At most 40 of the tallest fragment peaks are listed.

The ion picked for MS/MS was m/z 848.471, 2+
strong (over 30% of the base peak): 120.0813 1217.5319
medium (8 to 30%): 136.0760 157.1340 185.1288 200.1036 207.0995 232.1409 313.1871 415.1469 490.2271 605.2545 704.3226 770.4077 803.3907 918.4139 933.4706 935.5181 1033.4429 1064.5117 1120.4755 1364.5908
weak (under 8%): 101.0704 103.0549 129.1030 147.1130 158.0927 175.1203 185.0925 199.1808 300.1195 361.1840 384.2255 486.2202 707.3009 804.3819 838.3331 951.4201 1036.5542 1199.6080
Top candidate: AIAQLYTPTSGSVLFK, probability 0.90
Formula: C79H126N18O23
Monoisotopic mass: 1694.9243 Da
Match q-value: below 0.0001
Protein: Oligopeptide/dipeptide ABC transporter, ATP-binding protein domain (HMPREF9195_01270, A0AA87NUN2)
Neutral mass: 1694.927 Da
Order taken from the database: A1-I2, A3-Q4, P8-F15
Fragment annotation:
147.1130 → y1
935.5181 → y9
1036.5542 → y10
1199.6080 → y11
185.1288 → b2
384.2255 → b4
129.1030 → y1-18
157.1340 → a2
313.1871 → int. IAQ
101.0704 → imm(Q)
120.0813 → imm(F)
136.0760 → imm(Y)
Probable second peptide in the scan: LINKDDAYMIFPSDDVVDEEGR (3+, m/z 847.73): y1 175.1203, y2 232.1409, y3 361.1840, y4 490.2271, y5 605.2545, y6 704.3226, b7 770.4077, y7 803.3907, y8 918.4139, b8 933.4706, y9 1033.4429, b9 1064.5117, y10 1120.4755, y11 1217.5319, y12 1364.5908

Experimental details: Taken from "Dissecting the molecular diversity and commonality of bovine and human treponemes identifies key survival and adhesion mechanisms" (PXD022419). Experimental condition: material: cell pellet. Digestion of the proteins employed trypsin. Acquisition was done on Q Exactive.